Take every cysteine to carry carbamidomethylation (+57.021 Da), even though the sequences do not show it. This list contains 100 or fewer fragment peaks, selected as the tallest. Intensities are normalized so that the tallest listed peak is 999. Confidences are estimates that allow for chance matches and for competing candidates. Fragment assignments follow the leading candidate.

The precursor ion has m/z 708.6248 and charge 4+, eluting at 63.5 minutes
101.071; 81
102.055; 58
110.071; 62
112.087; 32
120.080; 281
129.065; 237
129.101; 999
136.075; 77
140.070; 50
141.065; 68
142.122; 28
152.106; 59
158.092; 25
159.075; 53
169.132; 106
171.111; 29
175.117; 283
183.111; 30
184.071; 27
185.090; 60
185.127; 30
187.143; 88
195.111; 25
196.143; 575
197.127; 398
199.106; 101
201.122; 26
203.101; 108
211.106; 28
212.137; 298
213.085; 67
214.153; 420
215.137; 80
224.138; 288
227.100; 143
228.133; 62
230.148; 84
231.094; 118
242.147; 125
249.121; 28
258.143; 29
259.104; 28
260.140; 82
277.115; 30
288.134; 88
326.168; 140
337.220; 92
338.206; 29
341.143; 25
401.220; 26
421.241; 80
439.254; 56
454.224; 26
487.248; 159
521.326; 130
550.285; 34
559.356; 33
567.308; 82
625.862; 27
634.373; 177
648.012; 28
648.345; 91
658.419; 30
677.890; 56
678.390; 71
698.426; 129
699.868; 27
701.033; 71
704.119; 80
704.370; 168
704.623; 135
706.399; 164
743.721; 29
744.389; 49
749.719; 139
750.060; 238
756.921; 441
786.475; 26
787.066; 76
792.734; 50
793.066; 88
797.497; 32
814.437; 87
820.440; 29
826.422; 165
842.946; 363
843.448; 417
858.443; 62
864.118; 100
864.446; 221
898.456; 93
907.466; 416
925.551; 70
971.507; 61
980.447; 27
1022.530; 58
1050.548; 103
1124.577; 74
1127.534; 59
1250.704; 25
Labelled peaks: 101.071 a1; 102.055 immonium E; 112.087 immonium R-NH3; 120.080 immonium F; 141.065 internal GT-H2O; 158.092 y1-NH3; 159.075 internal GT; 171.111 internal VA; 175.117 y1; 183.111 internal LS-H2O; 185.090 internal SP; 185.127 internal AL; 187.143 internal IT-CO; 197.127 internal IT-H2O; 199.106 internal PE-CO; 201.122 internal LS; 203.101 internal TE-CO; 212.137 internal TK-H2O; 213.085 internal TE-H2O; 214.153 a2; 215.137 internal IT; 224.138 b2-H2O; 227.100 internal PE; 228.133 internal VQ; 230.148 internal TK; 231.094 internal TE; 242.147 b2; 249.121 internal EF-CO; 258.143 internal KE; 259.104 internal EF-H2O; 277.115 internal EF; 326.168 internal PEV; 337.220 b3-H2O; 338.206 b3-NH3; 401.220 y3-NH3; 439.254 b4-NH3; 454.224 internal PEVQ; 521.326 y9^2; 567.308 b5-H2O; 625.862 y11-NH3^2; 634.373 y11^2; 648.012 y18^3; 677.890 y12^2; 678.390 y12^2+i; 698.426 y6-NH3; 704.119 precursor-H2O^4; 704.370 precursor-NH3^4; 704.623 precursor-NH3^4+i; 706.399 y13^2; 749.719 y21^3; 750.060 y21^3+i; 756.921 y14^2; 792.734 y22^3; 793.066 y22^3+i; 797.497 y7-NH3; 814.437 y15^2; 826.422 y23^3; 842.946 y16^2; 843.448 y16^2+i; 864.118 y24^3; 864.446 y24^3+i; 898.456 y17-H2O^2; 907.466 y17^2; 925.551 y8-NH3; 971.507 y18^2; 1050.548 y20^2; 1250.704 y11-NH3
Suggested sequence: QIITEFGTKEGDTGSPEVQVALLSRR
Confidence: 0.99
Chemical formula: C122H203N35O42
Precursor error: -4.4 ppm
Source protein: Small ribosomal subunit protein uS15 (rpsO, O86655)
Residues: 10-35
Protein's organism: Streptomyces coelicolor
Order not shown by the fragments: Q1-I2, G7-T8, P16-E17, V18-R25

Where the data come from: The biological material was derived from Streptomyces coelicolor A3(2). Sample details: strain: A3(2); material: 70S ribosome fraction; genotype: wild type; treatment: untreated. Proteolytic enzyme: trypsin. The mass spectrometer used was Q Exactive, with HCD as the fragmentation method.